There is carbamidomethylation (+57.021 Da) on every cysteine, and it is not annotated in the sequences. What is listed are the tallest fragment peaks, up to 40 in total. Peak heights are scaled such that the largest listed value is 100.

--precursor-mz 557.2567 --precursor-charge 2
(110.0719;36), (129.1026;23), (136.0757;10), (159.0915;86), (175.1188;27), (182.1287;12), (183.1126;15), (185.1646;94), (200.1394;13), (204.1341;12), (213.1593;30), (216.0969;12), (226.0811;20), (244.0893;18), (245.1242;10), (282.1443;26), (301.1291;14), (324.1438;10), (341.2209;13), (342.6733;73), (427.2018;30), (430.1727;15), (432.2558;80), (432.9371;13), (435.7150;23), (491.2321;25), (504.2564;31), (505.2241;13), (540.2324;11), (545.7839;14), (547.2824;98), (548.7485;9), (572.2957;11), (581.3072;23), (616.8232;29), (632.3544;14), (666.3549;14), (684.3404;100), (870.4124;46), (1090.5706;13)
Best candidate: NEWHDAVSR
Estimated confidence: 0.99
PTMs: none
Share of listed intensity explained: 62%
Precursor neutral mass: 1112.499 Da
What each peak is: y6 684.3404, y5 547.2824, immonium W 159.0915, y4 432.2558, y6 2+ 342.6733, y7 870.4124, immonium H 110.0719, y7-NH3 2+ 427.2018, y1 175.1188, y8-H2O 2+ 491.2321, y7 2+ 435.7150, b2-H2O 226.0811, b2 244.0893, b3 430.1727, a2 216.0969, internal-WH 324.1438, y2-NH3 245.1242, p-NH3 2+ 548.7485

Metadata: Species of origin: Homo sapiens. Fragmentation was carried out by HCD.